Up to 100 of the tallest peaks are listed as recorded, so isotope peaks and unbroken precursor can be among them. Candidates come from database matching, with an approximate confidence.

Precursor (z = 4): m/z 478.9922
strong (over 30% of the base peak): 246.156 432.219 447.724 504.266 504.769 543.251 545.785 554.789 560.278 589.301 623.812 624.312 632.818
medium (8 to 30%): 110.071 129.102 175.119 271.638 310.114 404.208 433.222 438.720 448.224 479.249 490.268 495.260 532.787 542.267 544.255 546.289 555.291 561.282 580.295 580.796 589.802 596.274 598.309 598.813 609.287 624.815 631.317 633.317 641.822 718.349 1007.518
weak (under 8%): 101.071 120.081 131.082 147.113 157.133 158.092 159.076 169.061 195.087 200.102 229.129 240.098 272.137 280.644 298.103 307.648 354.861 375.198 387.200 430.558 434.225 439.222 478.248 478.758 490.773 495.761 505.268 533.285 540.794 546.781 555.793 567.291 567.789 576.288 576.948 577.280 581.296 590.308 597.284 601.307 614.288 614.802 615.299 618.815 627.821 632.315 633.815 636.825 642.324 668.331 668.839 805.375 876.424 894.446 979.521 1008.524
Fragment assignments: 175.12: y1; 246.16: y2; 375.20: y3; 432.22: y4; 560.28: y5; 280.64: y5^2; 631.32: y6; 718.35: y7; 805.38: y8; 195.09: b2; 310.11: b3; 404.21: b7^2; 894.45: b8; 447.72: b8^2; 1007.52: b9; 504.27: b9^2; 554.79: b10^2; 598.31: b11^2; 641.82: b12^2; 158.09: y1-NH3; 229.13: y2-NH3; 542.27: y5-H2O; 543.25: y5-NH3; 271.64: y5-H2O^2; 614.29: y6-NH3; 307.65: y6-NH3^2; 876.42: b8-H2O; 438.72: b8-H2O^2; 495.26: b9-H2O^2; 545.79: b10-H2O^2; 589.30: b11-H2O^2; 632.82: b12-H2O^2; 668.33: b13-H2O^2; 131.08: internal SA-CO; 159.08: internal SA; 200.10: internal AQ; 101.07: immonium Q; 110.07: immonium H; 272.14: y5-H2O^2 isotope; 433.22: y4 isotope; 434.23: y4 2nd isotope; 439.22: b8-H2O^2 isotope; 448.22: b8^2 isotope; 495.76: b9-H2O^2 isotope; 504.77: b9^2 isotope; 505.27: b9^2 2nd isotope; 544.26: y5-NH3 isotope; 546.29: b10-H2O^2 isotope; 555.29: b10^2 isotope; 555.79: b10^2 2nd isotope; 561.28: y5 isotope; 589.80: b11-H2O^2 isotope; 590.31: b11-H2O^2 2nd isotope; 598.81: b11^2 isotope; 632.32: y6 isotope; 633.32: b12-H2O^2 isotope; 633.82: b12-H2O^2 2nd isotope; 642.32: b12^2 isotope; 668.84: b13-H2O^2 isotope; 1008.52: b9 isotope
Match: HGDLREVSLTSSAQGEAR
Match probability: 99%
Molecular formula: C77H129N27O30; Mass error: -0.1 ppm; Backbone bonds with an ion: 13 of 17; Measured neutral mass: 1911.940 Da; Order not shown by the fragments: H1-G2, L4-V7

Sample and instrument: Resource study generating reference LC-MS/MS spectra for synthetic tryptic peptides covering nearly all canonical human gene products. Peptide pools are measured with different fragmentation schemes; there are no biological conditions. For these spectra the fragmentation method was HCD. Sample: chemically synthesised peptides.